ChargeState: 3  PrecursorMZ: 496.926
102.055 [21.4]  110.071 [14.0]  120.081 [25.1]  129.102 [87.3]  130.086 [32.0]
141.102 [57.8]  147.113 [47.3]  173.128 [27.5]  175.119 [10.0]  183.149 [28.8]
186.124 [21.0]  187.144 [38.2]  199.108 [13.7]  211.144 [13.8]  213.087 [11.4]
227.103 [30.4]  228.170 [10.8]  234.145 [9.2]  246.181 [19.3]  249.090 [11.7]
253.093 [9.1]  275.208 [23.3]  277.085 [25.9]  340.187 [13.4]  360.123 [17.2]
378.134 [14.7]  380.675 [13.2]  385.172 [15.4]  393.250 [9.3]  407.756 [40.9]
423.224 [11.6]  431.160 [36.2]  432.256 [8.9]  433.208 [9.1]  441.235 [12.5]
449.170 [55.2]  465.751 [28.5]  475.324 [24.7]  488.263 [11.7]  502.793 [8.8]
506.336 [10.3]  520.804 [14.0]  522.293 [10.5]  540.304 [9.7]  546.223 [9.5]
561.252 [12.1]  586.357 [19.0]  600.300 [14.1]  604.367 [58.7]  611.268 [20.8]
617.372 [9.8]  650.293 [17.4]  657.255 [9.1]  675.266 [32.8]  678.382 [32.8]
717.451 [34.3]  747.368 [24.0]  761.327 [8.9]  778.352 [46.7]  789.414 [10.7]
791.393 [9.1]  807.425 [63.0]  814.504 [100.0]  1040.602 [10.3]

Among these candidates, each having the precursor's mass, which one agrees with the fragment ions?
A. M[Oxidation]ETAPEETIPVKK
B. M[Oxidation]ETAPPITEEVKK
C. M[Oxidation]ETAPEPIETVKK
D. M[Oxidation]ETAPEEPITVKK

Choice C, M[Oxidation]ETAPEPIETVKK. Count of matched b and y ions: 11 for A, 8 for B, 14 for C and 12 for D.

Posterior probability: 0.99
Annotated peaks: immonium E = 102.055 | y1-H2O+ = 129.102 | y1-NH3+ = 130.086 | y1+ = 147.113 | internal PI-CO = 183.149 | internal PE-CO = 199.108 | internal PI = 211.144 | b2-CH4SO+ = 213.087 | internal PE = 227.103 | internal VK = 228.170 | a2+ = 249.090 | y2+ = 275.208 | b2+ = 277.085 | internal EPI = 340.187 | b3-H2O+ = 360.123 | b3+ = 378.134 | b4-CH4SO+ = 385.172 | y7++ = 407.756 | b4-H2O+ = 431.160 | internal PIET = 441.235 | b4+ = 449.170 | y4+ = 475.324 | y9++ = 520.804 | internal PIETV = 540.304 | b5+ = 546.223 | y5-H2O+ = 586.357 | y5+ = 604.367 | b6-CH4SO+ = 611.268 | b6-H2O+ = 657.255 | b6+ = 675.266 | y6+ = 717.451 | y7+ = 814.504 | y9+ = 1040.602